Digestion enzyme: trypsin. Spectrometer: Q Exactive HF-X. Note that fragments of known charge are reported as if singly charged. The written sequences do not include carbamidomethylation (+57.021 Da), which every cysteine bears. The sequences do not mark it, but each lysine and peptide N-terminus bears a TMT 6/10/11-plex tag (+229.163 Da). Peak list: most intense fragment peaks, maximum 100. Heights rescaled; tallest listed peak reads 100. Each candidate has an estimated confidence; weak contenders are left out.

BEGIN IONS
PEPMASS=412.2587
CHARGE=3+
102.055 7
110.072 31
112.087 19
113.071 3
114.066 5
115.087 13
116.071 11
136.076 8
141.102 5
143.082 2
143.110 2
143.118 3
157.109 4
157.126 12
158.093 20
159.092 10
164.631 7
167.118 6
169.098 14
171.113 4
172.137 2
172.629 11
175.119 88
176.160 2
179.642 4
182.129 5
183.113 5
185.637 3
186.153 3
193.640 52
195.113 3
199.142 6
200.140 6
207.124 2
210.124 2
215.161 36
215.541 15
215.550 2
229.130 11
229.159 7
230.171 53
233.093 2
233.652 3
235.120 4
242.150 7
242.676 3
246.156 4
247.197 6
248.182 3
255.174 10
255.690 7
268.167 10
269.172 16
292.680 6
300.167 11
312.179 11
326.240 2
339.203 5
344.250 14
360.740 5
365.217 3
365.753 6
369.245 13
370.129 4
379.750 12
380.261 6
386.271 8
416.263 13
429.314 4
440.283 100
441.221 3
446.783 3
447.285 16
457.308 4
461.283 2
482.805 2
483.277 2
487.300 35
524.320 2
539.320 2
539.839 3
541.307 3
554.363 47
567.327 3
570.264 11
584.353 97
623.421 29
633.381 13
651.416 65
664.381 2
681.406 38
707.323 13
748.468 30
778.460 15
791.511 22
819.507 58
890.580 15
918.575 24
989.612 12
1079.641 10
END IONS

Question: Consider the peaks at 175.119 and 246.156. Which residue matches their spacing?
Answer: The gap is 71.037, which matches alanine (A), residue mass 71.037.

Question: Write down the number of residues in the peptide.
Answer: Residues: 10.

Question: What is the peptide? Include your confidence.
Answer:
1. RAPPPAVAAR (almost certain)

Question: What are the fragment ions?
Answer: 112.087 imm(R-NH3); 115.087 AA-CO internal; 141.102 AP-CO internal; 143.082 AA internal; 143.118 AV-CO internal; 157.109 y1-H2O; 158.093 y1-NH3; 167.118 PP-CO internal; 169.098 AP internal; 171.113 AV internal; 175.119 y1; 193.640 b1²⁺; 195.113 PP internal; 229.130 y2-NH3; 229.159 b2²⁺; 230.171 cleaved tag; 242.150 AVA internal; 246.156 y2; 268.167 PAV internal; 269.172 b3-NH3²⁺; 292.680 y6²⁺; 300.167 y3-NH3; 339.203 PAVA internal; 365.217 PPAV internal; 386.271 b1; 416.263 y4; 429.314 a2; 440.283 b2-NH3; 457.308 b2; 487.300 y5; 554.363 b3; 567.327 y6-NH3; 584.353 y6; 623.421 a4; 651.416 b4; 664.381 y7-NH3; 681.406 y7; 748.468 b5; 778.460 y8; 791.511 a6; 819.507 b6; 890.580 a7; 918.575 b7; 989.612 b8